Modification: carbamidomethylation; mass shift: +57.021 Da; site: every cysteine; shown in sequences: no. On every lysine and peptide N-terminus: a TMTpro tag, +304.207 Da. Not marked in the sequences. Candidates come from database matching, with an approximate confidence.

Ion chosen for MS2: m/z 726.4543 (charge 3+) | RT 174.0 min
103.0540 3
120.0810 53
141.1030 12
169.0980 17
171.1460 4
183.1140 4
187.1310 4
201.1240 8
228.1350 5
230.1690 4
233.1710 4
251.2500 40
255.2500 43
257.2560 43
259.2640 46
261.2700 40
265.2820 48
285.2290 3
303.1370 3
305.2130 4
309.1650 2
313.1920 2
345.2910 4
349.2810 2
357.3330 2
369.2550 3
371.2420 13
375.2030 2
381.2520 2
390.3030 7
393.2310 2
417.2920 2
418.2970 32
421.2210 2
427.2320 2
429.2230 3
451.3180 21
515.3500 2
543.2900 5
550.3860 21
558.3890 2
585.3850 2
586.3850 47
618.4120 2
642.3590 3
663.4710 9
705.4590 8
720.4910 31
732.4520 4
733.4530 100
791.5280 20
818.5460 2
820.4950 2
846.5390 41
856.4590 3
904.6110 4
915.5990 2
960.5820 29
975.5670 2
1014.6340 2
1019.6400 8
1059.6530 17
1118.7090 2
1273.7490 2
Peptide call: IPAFLNVVDIAGLVK (firm)
Mods: only the fixed ones
Monoisotopic mass: 2176.3481 Da
Order taken from the database: none
Marked peaks:
ion	m/z
imm. F	120.0810
PA-CO internal	141.1030
PA internal	169.0980
LN internal	228.1350
cleaved tag	305.2130
FLN internal	375.2030
a1	390.3030
b1	418.2970
y1	451.3180
b2	515.3500
PAFLN internal	543.2900
y2	550.3860
a3	558.3890
b3	586.3850
PAFLNV internal	642.3590
y3	663.4710
a4	705.4590
y4	720.4910
b4	733.4530
y5	791.5280
a5	818.5460
b5	846.5390
y6	904.6110
b6	960.5820
y7	1019.6400
b7	1059.6530
y8	1118.7090
b9	1273.7490

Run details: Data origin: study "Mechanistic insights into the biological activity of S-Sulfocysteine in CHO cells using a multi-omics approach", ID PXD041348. The sample was taken from Cricetulus griseus. The sample: run type: fraction series; strain: CHO-K1 GS; material: cells; extract: tryptic peptides, high pH reversed-phase fraction; fraction: fraction 4. The proteins had been digested by trypsin. Data acquired on timsTOF Pro.